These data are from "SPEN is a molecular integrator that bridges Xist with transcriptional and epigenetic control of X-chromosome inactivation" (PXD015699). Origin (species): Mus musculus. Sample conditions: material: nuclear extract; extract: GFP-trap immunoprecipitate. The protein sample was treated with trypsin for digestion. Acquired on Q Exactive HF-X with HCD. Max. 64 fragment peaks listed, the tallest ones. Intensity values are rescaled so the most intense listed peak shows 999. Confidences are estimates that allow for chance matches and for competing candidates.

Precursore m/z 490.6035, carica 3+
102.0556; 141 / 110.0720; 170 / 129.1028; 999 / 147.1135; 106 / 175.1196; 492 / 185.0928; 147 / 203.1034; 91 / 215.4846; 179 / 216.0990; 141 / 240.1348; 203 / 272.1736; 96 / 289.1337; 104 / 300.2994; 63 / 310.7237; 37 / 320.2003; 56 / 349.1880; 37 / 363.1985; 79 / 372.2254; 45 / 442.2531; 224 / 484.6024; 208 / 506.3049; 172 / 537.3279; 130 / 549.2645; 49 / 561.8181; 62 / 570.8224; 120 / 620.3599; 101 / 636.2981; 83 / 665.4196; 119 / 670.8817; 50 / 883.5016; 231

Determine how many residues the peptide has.
The peptide has 12 residues.

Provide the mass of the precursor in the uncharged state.
Take the m/z, subtract 1.00728, multiply what remains by 3, and you get 1468.789 Da.

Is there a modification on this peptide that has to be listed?
None to report.

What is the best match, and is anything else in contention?
ETVEKPEEKPRK 99%

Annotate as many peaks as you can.
y1 +K: 147.1135
y7: 883.5016
y7^2: 442.2531
y8^2 +K: 506.3049
y9^2 +E: 570.8224
y10^2 +V: 620.3599
y11^2 +T: 670.8817
y1-18: 129.1028
y5-18^2: 320.2003
y9-18^2: 561.8181
a1: 102.0556
a2: 203.1034
precursor-18^3: 484.6024

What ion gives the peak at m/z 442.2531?
It is y7^2 at m/z 442.2531: the last 7 residues (PEEKPRK), charge 2+.

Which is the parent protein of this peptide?
Protein PRRC2C (Prrc2c, Q3TLH4), residues 933 to 944.